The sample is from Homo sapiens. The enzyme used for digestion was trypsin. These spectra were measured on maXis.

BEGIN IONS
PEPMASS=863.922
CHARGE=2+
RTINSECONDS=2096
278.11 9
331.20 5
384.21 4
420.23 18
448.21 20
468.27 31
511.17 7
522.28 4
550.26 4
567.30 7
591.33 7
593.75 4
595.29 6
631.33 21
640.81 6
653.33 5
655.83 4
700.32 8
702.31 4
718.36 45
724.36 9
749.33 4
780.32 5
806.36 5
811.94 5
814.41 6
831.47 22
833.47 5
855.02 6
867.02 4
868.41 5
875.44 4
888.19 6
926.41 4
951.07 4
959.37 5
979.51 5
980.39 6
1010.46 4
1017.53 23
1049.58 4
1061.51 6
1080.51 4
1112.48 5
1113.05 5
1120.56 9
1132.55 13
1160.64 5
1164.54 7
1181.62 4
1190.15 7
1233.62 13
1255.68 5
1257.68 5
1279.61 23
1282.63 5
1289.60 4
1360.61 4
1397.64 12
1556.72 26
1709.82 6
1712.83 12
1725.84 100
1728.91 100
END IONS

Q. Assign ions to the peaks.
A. 331.20 y3 +VGR, 468.27 y4 +H, 631.33 y5 +Y, 718.36 y6 +S, 1017.53 y8 +WI, 1132.55 y9 +D, 1279.61 y10 +F, 1556.72 y12 +NY, 448.21 b4, 595.29 b5 +F, 814.41 y7-NH3, 550.26 WISY internal

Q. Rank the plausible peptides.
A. VANYFDWISYHVGR
Estimated probability: 0.99

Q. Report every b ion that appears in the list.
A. b4 and b5.

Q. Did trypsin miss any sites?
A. The peptide contains none.

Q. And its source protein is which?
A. Complement factor I (CFI, P05156), residues 562 to 575.